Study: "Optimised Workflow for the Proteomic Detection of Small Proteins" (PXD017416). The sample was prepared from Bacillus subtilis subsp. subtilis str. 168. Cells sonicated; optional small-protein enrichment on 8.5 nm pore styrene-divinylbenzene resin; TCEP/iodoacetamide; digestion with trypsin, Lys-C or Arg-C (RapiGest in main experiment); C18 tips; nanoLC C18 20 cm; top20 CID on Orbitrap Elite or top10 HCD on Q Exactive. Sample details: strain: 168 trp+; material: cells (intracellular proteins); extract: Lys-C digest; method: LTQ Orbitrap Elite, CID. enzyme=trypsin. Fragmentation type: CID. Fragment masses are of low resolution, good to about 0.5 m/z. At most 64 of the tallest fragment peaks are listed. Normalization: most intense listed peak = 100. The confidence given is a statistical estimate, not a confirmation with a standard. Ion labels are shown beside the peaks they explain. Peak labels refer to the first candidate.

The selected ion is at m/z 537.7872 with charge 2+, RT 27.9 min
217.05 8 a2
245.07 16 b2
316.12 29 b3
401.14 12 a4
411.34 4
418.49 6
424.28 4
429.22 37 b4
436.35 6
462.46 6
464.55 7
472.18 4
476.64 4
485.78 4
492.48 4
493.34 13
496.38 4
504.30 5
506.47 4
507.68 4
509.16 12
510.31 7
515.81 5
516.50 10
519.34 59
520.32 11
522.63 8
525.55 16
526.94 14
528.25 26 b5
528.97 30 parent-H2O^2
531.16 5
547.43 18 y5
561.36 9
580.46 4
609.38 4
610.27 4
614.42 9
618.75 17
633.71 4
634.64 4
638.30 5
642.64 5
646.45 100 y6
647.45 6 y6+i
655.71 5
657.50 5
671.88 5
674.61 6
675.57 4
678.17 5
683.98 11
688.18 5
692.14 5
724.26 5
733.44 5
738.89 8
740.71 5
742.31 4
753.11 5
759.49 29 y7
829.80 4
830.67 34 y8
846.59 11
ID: DEAIVEATVK (confident, 99%)
Mods: none
Calculated monoisotopic mass: 1073.5605 Da
Share of listed intensity explained: 47%
Bond coverage: 4 of 9
Source protein: Uncharacterized lipoprotein YcdA (ycdA, O34538)
Location: 260-269
Species: Bacillus subtilis
Measured neutral mass: 1073.560 Da
Order taken from the database: D1-E2, E6-K10